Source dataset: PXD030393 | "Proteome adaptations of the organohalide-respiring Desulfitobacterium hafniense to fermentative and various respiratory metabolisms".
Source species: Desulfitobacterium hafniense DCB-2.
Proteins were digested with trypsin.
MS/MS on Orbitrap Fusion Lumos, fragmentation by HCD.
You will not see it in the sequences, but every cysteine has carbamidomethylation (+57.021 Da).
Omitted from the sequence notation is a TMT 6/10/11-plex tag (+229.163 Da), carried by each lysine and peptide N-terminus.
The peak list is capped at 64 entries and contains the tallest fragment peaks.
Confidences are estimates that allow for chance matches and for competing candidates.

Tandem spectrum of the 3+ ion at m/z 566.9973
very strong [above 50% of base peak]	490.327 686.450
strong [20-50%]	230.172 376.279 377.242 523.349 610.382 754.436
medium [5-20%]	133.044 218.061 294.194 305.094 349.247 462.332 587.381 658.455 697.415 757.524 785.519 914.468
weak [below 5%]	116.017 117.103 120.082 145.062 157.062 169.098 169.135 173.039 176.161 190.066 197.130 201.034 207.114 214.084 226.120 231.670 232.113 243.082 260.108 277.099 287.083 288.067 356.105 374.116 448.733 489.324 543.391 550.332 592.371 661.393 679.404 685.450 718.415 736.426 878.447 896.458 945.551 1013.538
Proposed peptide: FIPVVCGSSFK (prob. 99%)
PTMs: only the fixed ones
Formula: C74[13C]8H129N15[15N]2O19S
Monoisotopic mass: 1697.9580 Da
Error: +7.1 ppm
Bonds covered: 10 of 10
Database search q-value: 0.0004
Source protein: Elongation factor G (fusA, B8G1W3)
Location: 253-263
Species: Desulfitobacterium hafniense
What each peak is: 120.082 -> immonium F, 133.044 -> immonium C(cam), 145.062 -> internal GS, 169.135 -> internal PV-CO, 190.066 -> internal CG-CO, 197.130 -> internal PV, 218.061 -> internal CG, 230.172 -> intact tag, 232.113 -> internal VC-CO, 260.108 -> internal VC, 287.083 -> internal CGS-H2O, 305.094 -> internal CGS, 349.247 -> a1, 376.279 -> y1, 377.242 -> b1, 448.733 -> y6-H2O++, 462.332 -> a2, 490.327 -> b2, 523.349 -> y2, 587.381 -> b3, 592.371 -> y3-H2O, 610.382 -> y3, 658.455 -> a4, 679.404 -> y4-H2O, 686.450 -> b4, 697.415 -> y4, 736.426 -> y5-H2O, 754.436 -> y5, 757.524 -> a5, 785.519 -> b5, 896.458 -> y6-H2O, 914.468 -> y6, 945.551 -> b6, 1013.538 -> y7